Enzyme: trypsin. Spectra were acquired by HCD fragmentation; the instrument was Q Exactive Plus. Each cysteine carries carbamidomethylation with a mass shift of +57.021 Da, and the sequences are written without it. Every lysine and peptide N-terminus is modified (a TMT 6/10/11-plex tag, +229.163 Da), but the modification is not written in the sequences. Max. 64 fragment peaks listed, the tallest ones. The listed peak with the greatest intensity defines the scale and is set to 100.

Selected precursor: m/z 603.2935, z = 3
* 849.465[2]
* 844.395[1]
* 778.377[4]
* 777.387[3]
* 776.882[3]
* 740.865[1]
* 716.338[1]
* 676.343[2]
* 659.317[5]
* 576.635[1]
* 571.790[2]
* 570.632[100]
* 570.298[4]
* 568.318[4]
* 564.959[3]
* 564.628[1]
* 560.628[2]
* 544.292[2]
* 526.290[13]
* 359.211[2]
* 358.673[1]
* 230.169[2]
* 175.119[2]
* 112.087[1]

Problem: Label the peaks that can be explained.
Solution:
112.087,imm(R-NH3)
175.119,y1
230.169,whole tag
359.211,b1
544.292,b3
568.318,y5-H3PO4
570.632,precursor-H3PO4+++
571.790,b9++
659.317,b4
676.343,y13-H3PO4++
716.338,b5
844.395,b6

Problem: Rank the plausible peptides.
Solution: EANDGQAARPNLS[Phospho]R
Reliability: 0.99

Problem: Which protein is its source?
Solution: Protein transport protein sec16 (sec16a, A0A8M3B225), residues 747 to 760.

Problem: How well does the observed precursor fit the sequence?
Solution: m/z (calc) = 603.2932; error = +0.5 ppm.

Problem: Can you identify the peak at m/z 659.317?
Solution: mz=659.317; ion=b4; description=the first 4 residues (EAND), charge 1+